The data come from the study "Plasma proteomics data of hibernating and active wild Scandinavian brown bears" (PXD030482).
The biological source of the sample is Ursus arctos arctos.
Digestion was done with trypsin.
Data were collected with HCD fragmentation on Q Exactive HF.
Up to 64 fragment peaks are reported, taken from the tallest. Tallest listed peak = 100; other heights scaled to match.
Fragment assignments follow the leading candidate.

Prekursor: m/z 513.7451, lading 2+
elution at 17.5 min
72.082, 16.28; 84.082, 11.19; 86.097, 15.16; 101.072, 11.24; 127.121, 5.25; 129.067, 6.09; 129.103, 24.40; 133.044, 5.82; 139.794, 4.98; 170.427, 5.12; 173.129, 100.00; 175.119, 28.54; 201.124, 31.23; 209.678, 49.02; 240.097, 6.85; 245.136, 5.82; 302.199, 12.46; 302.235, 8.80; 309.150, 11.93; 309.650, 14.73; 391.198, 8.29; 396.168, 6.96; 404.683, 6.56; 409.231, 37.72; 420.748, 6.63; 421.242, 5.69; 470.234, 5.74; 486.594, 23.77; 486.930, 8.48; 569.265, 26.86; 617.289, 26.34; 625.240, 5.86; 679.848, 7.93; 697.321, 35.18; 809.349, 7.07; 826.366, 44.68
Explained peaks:
173.129 → a2
826.366 → y6
409.231 → y3
697.321 → y5
201.124 → b2
175.119 → y1
569.265 → y4
86.097 → immonium L/I
101.072 → immonium Q
809.349 → y6-NH3
404.683 → y6-H2O^2
133.044 → immonium C(cam)
470.234 → y7^2
Proposed sequence: SLEQC[+57.0215]PHR
Confidence in the match: very strong, 99%
Modifications: carbamidomethylation on C5 | Monoisotopic mass: 1025.4713 Da | Error: +4.3 ppm | Matched intensity: 56% | Backbone bonds with an ion: 6 of 7 | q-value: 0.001